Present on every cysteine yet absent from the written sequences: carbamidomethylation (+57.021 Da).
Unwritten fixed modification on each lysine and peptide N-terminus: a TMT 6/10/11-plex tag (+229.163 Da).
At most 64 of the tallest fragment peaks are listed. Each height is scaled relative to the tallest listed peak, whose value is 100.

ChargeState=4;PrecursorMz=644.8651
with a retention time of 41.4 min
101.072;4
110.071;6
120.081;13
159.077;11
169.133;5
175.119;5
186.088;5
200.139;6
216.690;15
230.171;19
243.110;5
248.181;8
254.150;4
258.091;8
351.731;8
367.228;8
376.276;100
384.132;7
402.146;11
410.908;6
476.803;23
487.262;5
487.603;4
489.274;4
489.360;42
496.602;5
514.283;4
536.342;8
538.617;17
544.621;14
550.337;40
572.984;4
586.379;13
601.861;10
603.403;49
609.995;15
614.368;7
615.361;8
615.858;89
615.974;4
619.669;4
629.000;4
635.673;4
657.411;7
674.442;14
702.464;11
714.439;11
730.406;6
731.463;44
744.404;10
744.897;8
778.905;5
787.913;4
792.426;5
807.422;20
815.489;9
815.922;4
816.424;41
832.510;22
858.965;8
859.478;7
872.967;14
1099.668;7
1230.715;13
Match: KDIHFMPCSGLTGANLK (0.50) or KDIHFMPCSGLTGANIK (0.50)
Observed mass: 2575.431 Da
Marked peaks, assuming the first: 376.276 y1, 615.858 b6++, 603.403 y3, 731.463 y5, 489.360 y2, 816.424 b10++, 550.337 b5++, 476.803 b4++, 832.510 y6, 807.422 b10-H2O++, 230.171 cleaved tag, 674.442 y4, 544.621 b10+++, 872.967 b11++, 120.081 immonium F, 1230.715 b6, 586.379 y3-NH3, 714.439 y5-NH3, 702.464 b2, 159.077 int. TG, 402.146 int. PCSG, 744.404 b8++, 815.489 y6-NH3, 258.091 int. PC, 351.731 b2++, 367.228 b5+++, 1099.668 b5, 859.478 p+++, 657.411 y4-NH3, 110.071 immonium H, 410.908 b6+++, 496.602 b8+++, 186.088 int. AN, 778.905 b9-H2O++, 243.110 int. GAN, 787.913 b9++

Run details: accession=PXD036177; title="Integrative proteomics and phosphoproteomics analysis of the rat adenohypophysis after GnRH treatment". Source species: Rattus norvegicus. Conditions of this sample: material: adenohypophysis; multiplexed conditions: negative control and GnRH (gonadorelin) treated. Peptides were generated by digestion with trypsin. Measured on Q Exactive HF (HCD).